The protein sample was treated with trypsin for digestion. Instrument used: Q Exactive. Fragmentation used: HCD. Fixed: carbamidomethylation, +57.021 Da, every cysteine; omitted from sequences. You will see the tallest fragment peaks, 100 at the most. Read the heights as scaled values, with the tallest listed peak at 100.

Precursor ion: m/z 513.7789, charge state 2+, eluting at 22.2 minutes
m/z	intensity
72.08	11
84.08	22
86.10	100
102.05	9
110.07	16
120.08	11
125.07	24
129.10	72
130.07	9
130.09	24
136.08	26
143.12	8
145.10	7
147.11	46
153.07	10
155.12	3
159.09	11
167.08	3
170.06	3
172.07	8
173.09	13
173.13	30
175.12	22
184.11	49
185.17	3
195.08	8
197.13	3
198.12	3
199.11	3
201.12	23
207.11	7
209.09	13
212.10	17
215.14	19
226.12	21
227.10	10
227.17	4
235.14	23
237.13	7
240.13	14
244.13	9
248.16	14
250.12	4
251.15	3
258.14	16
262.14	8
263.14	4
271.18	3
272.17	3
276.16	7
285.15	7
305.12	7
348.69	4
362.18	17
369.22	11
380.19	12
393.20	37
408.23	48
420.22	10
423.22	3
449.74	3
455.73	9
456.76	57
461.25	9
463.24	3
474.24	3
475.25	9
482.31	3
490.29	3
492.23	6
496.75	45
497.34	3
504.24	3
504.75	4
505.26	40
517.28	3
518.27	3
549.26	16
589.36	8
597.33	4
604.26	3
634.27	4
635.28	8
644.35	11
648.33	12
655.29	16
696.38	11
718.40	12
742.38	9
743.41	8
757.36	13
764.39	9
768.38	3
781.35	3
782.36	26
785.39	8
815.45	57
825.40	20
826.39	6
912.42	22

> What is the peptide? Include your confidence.
NPPEVTLEK [0.99]

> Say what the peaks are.
147.11 (y1), 276.16 (y2), 490.29 (y4), 589.36 (y5), 718.40 (y6), 815.45 (y7), 408.23 (y7^2), 456.76 (y8^2), 212.10 (b2), 129.10 (y1-H2O), 130.09 (y1-NH3), 258.14 (y2-H2O), 237.13 (y4-NH3^2), 195.08 (b2-NH3), 184.11 (a2), 505.26 (parent-NH3^2), 72.08 (immonium V), 84.08 (immonium K-NH3), 86.10 (immonium L/I), 102.05 (immonium E)
Probable second peptide in the scan: TAVCDIPPR, charge 2, m/z 514.76; its peaks: 173.09 (b2), 175.12 (y1), 369.22 (y3), 482.31 (y4), 597.33 (y5), 757.36 (y6)